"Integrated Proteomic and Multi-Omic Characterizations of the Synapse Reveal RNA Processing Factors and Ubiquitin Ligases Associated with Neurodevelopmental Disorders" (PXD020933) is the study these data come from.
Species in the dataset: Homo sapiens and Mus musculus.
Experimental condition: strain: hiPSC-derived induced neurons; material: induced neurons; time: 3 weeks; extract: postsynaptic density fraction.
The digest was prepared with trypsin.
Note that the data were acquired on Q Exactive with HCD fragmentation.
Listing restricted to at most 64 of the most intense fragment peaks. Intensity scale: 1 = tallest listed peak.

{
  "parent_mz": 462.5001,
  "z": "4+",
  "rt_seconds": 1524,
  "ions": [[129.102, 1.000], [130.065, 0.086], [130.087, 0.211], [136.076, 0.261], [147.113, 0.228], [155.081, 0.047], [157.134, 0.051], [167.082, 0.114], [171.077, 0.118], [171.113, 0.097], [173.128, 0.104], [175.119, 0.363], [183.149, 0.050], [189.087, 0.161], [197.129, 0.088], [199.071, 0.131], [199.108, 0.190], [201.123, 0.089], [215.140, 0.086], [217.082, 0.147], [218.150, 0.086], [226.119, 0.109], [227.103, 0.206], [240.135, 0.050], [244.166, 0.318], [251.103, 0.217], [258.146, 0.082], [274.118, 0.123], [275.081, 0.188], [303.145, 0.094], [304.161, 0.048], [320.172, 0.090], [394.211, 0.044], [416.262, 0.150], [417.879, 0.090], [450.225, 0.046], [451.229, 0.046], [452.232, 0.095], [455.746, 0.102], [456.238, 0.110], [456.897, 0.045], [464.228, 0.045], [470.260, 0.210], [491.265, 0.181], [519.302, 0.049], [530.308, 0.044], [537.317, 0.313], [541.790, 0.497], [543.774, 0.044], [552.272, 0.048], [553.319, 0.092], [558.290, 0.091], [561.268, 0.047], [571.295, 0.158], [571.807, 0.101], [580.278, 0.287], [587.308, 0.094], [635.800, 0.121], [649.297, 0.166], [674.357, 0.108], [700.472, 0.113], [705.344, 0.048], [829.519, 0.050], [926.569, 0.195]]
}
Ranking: {"KVSSSSESEPELAQLKK": "90%"}
Bonds covered: 5 of 16
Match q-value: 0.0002
Measured neutral mass: 1845.971 Da
Order taken from the database: K1-E7, S8-E9, L12-K16
Matched peaks:
129.102 y1-H2O
130.087 y1-NH3
147.113 y1
519.302 y9-H2O^2
558.290 b6-H2O
700.472 y6
705.344 b7
829.519 y7
926.569 y8